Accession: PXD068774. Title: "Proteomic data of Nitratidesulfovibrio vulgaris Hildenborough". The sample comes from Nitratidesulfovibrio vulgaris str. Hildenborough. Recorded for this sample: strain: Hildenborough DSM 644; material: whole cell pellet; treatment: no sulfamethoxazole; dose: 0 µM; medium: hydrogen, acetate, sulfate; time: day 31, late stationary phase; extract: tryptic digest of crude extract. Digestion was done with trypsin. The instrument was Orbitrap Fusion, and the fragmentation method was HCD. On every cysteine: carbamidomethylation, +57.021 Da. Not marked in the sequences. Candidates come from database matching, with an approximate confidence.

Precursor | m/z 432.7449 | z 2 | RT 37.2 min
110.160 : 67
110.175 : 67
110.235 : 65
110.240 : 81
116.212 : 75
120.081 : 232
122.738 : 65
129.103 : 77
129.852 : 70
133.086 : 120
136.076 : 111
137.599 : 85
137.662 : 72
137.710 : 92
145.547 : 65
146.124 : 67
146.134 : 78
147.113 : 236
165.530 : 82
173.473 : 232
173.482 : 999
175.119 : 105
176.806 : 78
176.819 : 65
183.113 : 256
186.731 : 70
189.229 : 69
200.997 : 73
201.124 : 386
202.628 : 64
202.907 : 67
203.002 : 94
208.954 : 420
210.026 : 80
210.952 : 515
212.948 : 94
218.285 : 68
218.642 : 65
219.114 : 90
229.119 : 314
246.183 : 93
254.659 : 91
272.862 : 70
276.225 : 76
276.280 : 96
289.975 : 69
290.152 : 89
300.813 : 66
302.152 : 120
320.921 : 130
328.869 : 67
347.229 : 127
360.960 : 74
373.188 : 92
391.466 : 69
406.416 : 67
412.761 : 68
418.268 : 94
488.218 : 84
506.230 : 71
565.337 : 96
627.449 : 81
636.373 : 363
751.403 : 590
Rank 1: LDAFATVK (confidence 99%)
Modified residues: none | Formula: C40H65N9O12 | Calculated mass: 863.4753 Da | Matched intensity: 30% | Cleavages seen: 7 of 7 | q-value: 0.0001 | From protein: Acyl-[acyl-carrier-protein]--UDP-N-acetylglucosamine O-acyltransferase (lpxA, Q729I3) | Position in protein: 41-48 | Taxon: Nitratidesulfovibrio vulgaris | Precursor neutral mass: 863.475 Da | Residues the ladder does not order: none
Peak labels:
751.403 y7
201.124 a2
636.373 y6
229.119 b2
147.113 y1
120.081 immonium F
347.229 y3
565.337 y5
418.268 y4
246.183 y2
290.152 internal-AFA
129.103 y1-H2O